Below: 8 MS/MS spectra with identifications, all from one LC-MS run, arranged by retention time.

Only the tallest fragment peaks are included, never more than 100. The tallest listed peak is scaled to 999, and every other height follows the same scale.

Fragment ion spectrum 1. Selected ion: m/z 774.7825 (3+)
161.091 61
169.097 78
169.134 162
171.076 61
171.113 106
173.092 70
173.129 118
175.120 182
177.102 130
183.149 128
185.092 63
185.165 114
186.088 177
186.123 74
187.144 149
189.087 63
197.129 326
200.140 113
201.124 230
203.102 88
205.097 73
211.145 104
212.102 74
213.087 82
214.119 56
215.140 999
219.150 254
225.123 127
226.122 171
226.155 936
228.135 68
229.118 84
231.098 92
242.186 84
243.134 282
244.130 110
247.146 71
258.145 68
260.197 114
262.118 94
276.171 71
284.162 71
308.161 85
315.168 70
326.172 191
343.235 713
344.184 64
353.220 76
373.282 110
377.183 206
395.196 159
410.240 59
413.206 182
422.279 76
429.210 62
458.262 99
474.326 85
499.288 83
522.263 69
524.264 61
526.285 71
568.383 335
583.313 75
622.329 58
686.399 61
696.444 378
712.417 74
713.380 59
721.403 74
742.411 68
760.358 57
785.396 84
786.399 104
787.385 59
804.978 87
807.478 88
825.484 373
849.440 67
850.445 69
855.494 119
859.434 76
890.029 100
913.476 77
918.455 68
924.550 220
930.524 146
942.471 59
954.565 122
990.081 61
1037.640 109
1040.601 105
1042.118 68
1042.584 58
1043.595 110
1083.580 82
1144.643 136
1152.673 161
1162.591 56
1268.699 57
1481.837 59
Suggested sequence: ELTSLGLKEAKDLVEGAPKPVK [99%]
Elemental formula: C104H180N26O33; Explained intensity: 39%
Annotation:
  215.140 a2
  225.123 b2-H2O
  226.122 GAP internal
  243.134 b2
  258.145 SLG internal
  315.168 AKD internal
  326.172 b3-H2O
  343.235 y3
  344.184 b3
  413.206 b4-H2O
  422.279 PKPV internal
  526.285 b5-H2O
  568.383 y5
  583.313 b6-H2O
  696.444 y7
  804.978 y15²⁺
  807.478 y8-H2O
  825.484 y8
  890.029 y17²⁺
  924.550 y9
  990.081 y19²⁺
  1037.640 y10
  1040.601 y20²⁺
  1042.584 b10
  1152.673 y11

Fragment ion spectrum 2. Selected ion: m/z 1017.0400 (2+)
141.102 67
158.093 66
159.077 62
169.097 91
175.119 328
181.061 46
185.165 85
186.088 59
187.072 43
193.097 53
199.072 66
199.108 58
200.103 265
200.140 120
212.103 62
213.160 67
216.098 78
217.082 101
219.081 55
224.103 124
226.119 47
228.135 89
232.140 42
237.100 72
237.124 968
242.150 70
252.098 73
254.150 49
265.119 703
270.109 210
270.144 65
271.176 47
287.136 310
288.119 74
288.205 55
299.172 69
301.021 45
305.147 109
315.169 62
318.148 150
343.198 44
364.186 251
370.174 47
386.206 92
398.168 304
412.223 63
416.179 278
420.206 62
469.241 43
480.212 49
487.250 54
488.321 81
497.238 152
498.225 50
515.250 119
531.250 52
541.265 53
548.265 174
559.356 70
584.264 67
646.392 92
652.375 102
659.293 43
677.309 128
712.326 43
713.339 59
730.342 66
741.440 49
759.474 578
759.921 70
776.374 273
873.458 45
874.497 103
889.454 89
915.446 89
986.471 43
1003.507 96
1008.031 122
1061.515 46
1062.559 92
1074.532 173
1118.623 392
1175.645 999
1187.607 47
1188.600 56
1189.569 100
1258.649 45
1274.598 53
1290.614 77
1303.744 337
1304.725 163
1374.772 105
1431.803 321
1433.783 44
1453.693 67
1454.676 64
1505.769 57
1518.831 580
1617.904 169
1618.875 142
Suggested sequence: ESAQVSGAKGPFDLSASLLR [99%]
Elemental formula: C88H145N25O30; Explained intensity: 56%
Annotation:
  158.093 y1-NH3
  159.077 SA internal
  175.119 y1
  199.072 b2-H2O
  200.103 AQ internal
  200.140 AK internal
  216.098 SGA internal
  217.082 b2
  228.135 QV internal
  270.109 b3-H2O
  271.176 y2-NH3
  287.136 SAQ internal
  288.119 b3
  288.205 y2
  299.172 AQV internal
  315.169 QVS internal
  386.206 SAQV internal
  398.168 b4-H2O
  416.179 b4
  487.250 a5
  488.321 y4
  497.238 b5-H2O
  498.225 b5-NH3
  515.250 b5
  559.356 y5
  584.264 b6-H2O
  646.392 y6
  652.375 y12²⁺
  659.293 b7
  712.326 b8-H2O
  730.342 b8
  759.474 y7
  759.921 y15²⁺
  874.497 y8
  915.446 b10
  1008.031 p-H2O²⁺
  1118.623 y10
  1175.645 y11
  1274.598 b13
  1303.744 y12
  1374.772 y13
  1431.803 y14
  1518.831 y15
  1617.904 y16

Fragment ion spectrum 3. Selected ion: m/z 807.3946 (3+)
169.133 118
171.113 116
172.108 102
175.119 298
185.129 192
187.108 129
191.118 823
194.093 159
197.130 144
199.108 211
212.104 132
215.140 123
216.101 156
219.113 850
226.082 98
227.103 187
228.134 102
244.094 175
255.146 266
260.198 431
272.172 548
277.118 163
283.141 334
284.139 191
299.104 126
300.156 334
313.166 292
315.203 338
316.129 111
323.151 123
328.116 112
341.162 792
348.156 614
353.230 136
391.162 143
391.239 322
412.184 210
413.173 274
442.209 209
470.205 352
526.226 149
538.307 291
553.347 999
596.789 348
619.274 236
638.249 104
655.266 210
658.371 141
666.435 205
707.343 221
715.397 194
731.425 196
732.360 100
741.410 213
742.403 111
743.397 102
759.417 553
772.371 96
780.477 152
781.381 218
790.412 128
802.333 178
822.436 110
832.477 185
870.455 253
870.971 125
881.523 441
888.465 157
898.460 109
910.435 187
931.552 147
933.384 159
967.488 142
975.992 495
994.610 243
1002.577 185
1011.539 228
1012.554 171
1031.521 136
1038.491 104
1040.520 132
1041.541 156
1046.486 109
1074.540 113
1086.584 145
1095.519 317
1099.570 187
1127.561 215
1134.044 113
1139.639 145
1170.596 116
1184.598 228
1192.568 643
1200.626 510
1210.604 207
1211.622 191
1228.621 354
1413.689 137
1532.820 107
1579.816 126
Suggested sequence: GPWEPVRTGFTPGQENEFMIK [99%]
Elemental formula: C110H162N28O32S; Explained intensity: 34%
Annotation:
  260.198 y2
  283.141 PGQ internal
  313.166 a3
  323.151 b3-H2O
  341.162 b3
  353.230 PVR internal
  391.162 NEF internal
  391.239 y3
  412.184 PGQE internal
  442.209 a4
  470.205 b4
  526.226 PGQEN internal
  538.307 y4
  596.789 y10²⁺
  655.266 PGQENE internal
  658.371 PVRTGF internal
  822.436 b7
  910.435 y7
  967.488 y17-NH3²⁺
  975.992 y17²⁺
  1038.491 y8
  1040.520 y18²⁺
  1095.519 y9
  1099.570 a10
  1127.561 b10
  1192.568 y10
  1200.626 a11
  1210.604 b11-H2O
  1228.621 b11

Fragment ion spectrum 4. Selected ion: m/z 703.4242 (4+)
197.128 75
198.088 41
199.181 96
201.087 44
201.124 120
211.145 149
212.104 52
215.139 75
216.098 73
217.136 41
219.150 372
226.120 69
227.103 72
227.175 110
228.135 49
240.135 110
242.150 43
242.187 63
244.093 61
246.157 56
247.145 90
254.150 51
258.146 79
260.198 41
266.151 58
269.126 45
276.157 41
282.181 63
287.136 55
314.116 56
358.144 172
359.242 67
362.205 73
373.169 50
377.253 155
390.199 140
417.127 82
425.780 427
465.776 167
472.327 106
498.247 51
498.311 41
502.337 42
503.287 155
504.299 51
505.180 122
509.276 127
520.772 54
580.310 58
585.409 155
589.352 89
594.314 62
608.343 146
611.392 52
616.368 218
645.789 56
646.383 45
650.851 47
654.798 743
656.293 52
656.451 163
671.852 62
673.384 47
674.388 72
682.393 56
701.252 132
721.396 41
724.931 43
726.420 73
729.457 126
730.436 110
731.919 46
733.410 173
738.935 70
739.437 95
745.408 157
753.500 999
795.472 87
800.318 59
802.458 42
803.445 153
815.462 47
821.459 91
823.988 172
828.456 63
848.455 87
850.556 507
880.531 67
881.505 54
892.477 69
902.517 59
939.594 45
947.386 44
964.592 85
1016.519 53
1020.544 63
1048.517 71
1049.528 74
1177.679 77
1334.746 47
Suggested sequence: ALKGQIDKIAHSTLLGLSNPPAILLAR [99%]
Elemental formula: C127H220N36O35; Explained intensity: 37%
Annotation:
  240.135 GLS-H2O internal
  246.157 y2
  258.146 GLS internal
  266.151 PPA internal
  282.181 PAI internal
  359.242 y3
  377.253 y7²⁺
  425.780 y8²⁺
  472.327 y4
  498.311 b5
  585.409 y5
  611.392 b6
  616.368 b18³⁺
  656.451 y6
  673.384 b13-H2O²⁺
  682.393 b13²⁺
  726.420 b7
  738.935 b14²⁺
  739.437 b14²⁺ isotope
  753.500 y7
  795.472 b15²⁺
  823.988 b16²⁺
  850.556 y8
  880.531 b17²⁺
  964.592 y9

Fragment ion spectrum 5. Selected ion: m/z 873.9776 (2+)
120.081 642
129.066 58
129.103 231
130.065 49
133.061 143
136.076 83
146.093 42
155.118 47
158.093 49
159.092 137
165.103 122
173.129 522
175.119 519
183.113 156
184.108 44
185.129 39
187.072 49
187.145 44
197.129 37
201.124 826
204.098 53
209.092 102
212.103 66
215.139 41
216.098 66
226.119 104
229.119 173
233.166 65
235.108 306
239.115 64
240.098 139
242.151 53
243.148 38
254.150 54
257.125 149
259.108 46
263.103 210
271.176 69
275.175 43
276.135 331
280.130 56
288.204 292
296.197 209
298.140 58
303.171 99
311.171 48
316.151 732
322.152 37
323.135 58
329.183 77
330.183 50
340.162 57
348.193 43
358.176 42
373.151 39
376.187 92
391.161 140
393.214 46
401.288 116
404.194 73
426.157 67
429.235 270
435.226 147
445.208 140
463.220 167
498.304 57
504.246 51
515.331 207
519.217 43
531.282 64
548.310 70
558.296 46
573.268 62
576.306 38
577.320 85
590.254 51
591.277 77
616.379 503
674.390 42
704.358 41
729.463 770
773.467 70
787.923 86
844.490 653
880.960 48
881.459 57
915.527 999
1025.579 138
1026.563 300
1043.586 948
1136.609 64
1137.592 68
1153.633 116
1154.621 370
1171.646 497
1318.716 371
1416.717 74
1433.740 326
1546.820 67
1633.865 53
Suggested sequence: ISLDFQQADITNILR [99%]
Elemental formula: C77H127N21O25; Explained intensity: 80%
Annotation:
  120.081 imm F
  158.093 y1-NH3
  173.129 a2
  175.119 y1
  183.113 b2-H2O
  187.072 AD internal
  187.145 IT-CO internal
  197.129 IT-H2O internal
  201.124 b2
  215.139 IT internal
  216.098 TN internal
  229.119 LD internal
  235.108 DF-CO internal
  257.125 QQ internal
  263.103 DF internal
  271.176 y2-NH3
  276.135 FQ internal
  288.204 y2
  296.197 b3-H2O
  298.140 SLD-H2O internal
  311.171 ITN-H2O internal
  316.151 SLD internal
  329.183 ITN internal
  376.187 LDF internal
  391.161 DFQ internal
  401.288 y3
  404.194 FQQ internal
  429.235 b4
  463.220 SLDF internal
  498.304 y4-NH3
  504.246 LDFQ internal
  515.331 y4
  519.217 DFQQ internal
  548.310 a5
  558.296 b5-H2O
  576.306 b5
  577.320 y10-H2O²⁺
  616.379 y5
  704.358 b6
  729.463 y6
  844.490 y7
  915.527 y8
  1025.579 y9-H2O
  1026.563 y9-NH3
  1043.586 y9
  1153.633 y10-H2O
  1154.621 y10-NH3
  1171.646 y10
  1318.716 y11
  1416.717 y12-NH3
  1433.740 y12
  1546.820 y13
  1633.865 y14

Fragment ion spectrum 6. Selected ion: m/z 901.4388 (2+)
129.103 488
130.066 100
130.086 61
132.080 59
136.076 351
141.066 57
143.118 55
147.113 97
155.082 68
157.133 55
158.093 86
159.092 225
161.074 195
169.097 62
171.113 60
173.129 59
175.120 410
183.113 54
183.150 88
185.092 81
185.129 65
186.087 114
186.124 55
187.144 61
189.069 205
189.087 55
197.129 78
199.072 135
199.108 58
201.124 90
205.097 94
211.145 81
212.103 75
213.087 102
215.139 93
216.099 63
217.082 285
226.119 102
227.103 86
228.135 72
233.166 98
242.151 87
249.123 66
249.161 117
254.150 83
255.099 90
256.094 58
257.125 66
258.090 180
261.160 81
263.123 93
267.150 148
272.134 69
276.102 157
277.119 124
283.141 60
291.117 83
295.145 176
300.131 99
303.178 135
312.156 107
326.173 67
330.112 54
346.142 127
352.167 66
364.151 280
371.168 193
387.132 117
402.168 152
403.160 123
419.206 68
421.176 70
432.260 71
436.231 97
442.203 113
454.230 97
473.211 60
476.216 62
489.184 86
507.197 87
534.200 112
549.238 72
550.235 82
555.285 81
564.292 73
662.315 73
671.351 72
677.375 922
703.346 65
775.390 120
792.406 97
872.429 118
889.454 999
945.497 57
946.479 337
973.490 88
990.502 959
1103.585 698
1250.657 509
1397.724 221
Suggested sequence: GMSEFFITPDLQFNR [99%]
Elemental formula: C82H120N20O24S; Explained intensity: 59%
Annotation:
  158.093 y1-NH3
  161.074 a2
  171.113 TP-CO internal
  175.120 y1
  185.092 PD-CO internal
  187.144 IT-CO internal
  189.069 b2
  189.087 SE-CO internal
  197.129 IT-H2O internal
  199.072 SE-H2O internal
  199.108 TP internal
  213.087 PD internal
  215.139 IT internal
  217.082 SE internal
  233.166 FI-CO internal
  242.151 LQ internal
  249.123 EF-CO internal
  258.090 b3-H2O
  261.160 FI internal
  267.150 FF-CO internal
  272.134 y2-NH3
  276.102 b3
  277.119 EF internal
  295.145 FF internal
  326.173 PDL internal
  346.142 SEF-H2O internal
  364.151 SEF internal
  387.132 b4-H2O
  419.206 y3-NH3
  436.231 y3
  454.230 PDLQ internal
  534.200 b5-H2O
  564.292 y4
  677.375 y5
  792.406 y6
  872.429 y7-NH3
  889.454 y7
  990.502 y8
  1103.585 y9
  1250.657 y10
  1397.724 y11

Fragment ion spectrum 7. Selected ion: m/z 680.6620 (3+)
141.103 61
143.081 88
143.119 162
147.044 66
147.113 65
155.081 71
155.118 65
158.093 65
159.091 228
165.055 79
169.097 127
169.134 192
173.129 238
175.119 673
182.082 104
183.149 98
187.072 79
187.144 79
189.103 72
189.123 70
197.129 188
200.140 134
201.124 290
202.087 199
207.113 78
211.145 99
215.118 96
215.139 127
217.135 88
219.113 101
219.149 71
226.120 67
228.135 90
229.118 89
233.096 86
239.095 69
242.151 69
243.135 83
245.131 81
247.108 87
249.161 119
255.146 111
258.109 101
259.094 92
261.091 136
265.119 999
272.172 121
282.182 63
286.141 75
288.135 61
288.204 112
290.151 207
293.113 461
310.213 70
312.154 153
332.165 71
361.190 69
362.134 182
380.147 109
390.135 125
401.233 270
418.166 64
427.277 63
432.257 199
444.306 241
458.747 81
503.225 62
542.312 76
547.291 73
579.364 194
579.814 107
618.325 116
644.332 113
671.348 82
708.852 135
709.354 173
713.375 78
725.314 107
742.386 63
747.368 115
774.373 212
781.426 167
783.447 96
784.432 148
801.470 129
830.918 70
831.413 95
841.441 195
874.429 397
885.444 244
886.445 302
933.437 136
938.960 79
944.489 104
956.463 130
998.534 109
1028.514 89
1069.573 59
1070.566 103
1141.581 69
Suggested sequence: YESLMEELEDLEDLRR [99%]
Elemental formula: C86H138N22O33S; Explained intensity: 41%
Annotation:
  158.093 y1-NH3
  175.119 y1
  265.119 a2
  293.113 b2
  332.165 SLM internal
  362.134 b3-H2O
  380.147 b3
  390.135 MEE internal
  401.233 y6²⁺
  427.277 y3-NH3
  444.306 y3
  458.747 y7²⁺
  542.312 y4-NH3
  579.814 y9²⁺
  644.332 y10²⁺
  671.348 y5-NH3
  708.852 y11²⁺
  709.354 y11²⁺ isotope
  774.373 y12²⁺
  783.447 y6-H2O
  784.432 y6-NH3
  801.470 y6
  830.918 y13²⁺
  831.413 y13²⁺ isotope
  874.429 y14²⁺
  933.437 b15²⁺
  938.960 y15²⁺
  1028.514 y8-NH3
  1141.581 y9-NH3

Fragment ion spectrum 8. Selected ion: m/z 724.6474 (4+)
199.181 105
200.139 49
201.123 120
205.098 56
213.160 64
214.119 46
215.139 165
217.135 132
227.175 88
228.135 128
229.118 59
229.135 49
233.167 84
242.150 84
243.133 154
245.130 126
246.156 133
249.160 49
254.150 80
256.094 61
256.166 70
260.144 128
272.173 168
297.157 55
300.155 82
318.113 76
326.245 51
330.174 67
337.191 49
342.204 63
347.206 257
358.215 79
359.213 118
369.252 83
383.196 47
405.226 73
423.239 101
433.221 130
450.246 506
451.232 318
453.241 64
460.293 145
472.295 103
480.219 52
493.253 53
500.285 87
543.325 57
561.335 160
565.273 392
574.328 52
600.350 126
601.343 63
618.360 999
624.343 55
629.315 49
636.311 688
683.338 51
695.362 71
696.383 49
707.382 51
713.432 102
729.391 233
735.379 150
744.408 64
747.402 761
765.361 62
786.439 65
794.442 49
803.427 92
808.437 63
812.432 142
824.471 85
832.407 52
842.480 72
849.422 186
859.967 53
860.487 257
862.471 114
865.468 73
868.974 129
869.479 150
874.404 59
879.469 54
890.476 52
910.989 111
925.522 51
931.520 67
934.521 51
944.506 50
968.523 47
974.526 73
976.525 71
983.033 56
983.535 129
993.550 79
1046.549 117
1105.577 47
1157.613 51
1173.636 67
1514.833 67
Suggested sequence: ELAHPFLGKPFLGSELLDALEGTLTAR [99%]
Elemental formula: C133H211N33O39; Explained intensity: 53%
Annotation:
  199.181 LL-CO internal
  201.123 LD-CO internal
  215.139 a2
  217.135 PF-CO internal
  227.175 LL internal
  229.118 LD internal
  243.133 b2
  245.130 PF internal
  246.156 y2
  300.155 LDA internal
  330.174 y3-NH3
  342.204 LLD internal
  347.206 y3
  358.215 PFL internal
  423.239 a4
  433.221 b4-H2O
  451.232 b4
  460.293 y4
  543.325 y5-H2O
  561.335 y5
  600.350 y6-H2O
  618.360 y6
  695.362 b6
  729.391 y7-H2O
  747.402 y7
  803.427 b15-H2O²⁺
  808.437 b7
  812.432 b15²⁺
  842.480 y8-H2O
  859.967 b16-H2O²⁺
  860.487 y8
  865.468 b8
  868.974 b16²⁺
  869.479 b16²⁺ isotope
  925.522 b17²⁺
  931.520 y9
  974.526 b18-NH3²⁺
  976.525 b9-NH3
  983.033 b18²⁺
  983.535 b18²⁺ isotope
  993.550 b9
  1046.549 y10
Likely co-fragmented peptide: MKVILQETLEGVGHLGDLINVADGFAR, charge 4, m/z 724.64; its peaks: b2 260.144, b3 359.213, y4 450.246, b4 472.295, y5 565.273, y6 636.311, y7 735.379, y8 849.422

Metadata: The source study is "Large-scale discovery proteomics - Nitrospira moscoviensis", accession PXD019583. Source species: Nitrospira moscoviensis. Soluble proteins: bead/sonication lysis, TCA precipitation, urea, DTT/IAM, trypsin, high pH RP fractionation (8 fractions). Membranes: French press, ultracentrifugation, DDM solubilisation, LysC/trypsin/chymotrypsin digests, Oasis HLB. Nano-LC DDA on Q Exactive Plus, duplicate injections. Recorded for this sample: strain: M-1; genome: NZ_CP011801.1; material: cells; medium: NOB mineral salts medium with nitrite; setting: membrane bioreactor, steady state; extract: membrane protein fraction (DDM solubilised). Proteins were proteolysed with trypsin.